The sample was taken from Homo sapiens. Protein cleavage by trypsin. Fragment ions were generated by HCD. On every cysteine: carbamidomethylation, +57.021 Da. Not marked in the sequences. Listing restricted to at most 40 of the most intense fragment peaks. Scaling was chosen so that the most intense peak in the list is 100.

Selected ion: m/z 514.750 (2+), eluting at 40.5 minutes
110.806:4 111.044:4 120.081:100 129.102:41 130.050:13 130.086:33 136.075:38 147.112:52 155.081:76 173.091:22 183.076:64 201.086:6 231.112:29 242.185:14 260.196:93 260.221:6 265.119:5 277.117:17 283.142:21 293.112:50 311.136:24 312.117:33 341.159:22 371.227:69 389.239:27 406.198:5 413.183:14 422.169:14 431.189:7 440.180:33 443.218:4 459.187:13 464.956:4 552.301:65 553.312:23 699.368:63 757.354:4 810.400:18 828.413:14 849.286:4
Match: EAQ[Deamidated]FYEIK
Assignment confidence: firm, 99%
Molecular formula: C48H69N9O16
Backbone bonds with an ion: 6 of 7
Observed mass: 1027.485 Da
Order not shown by the fragments: E1-A2
Assigned peaks: 120.08 -> F immonium; 129.10 -> y1-H2O+; 130.09 -> y1-NH3+; 136.08 -> Y immonium; 147.11 -> y1+; 173.09 -> a2+; 183.08 -> b2-H2O+; 201.09 -> b2+; 242.19 -> y2-H2O+; 260.20 -> y2+; 265.12 -> int YE-CO; 277.12 -> int Q[Deamidated]F; 283.14 -> int FY-CO; 293.11 -> int YE; 311.14 -> int FY; 312.12 -> b3-H2O+; 371.23 -> y3-H2O+; 389.24 -> y3+; 406.20 -> y6-NH3++; 440.18 -> int Q[Deamidated]FY; 459.19 -> b4-H2O+; 552.30 -> y4+; 699.37 -> y5+; 810.40 -> y6-H2O+; 828.41 -> y6+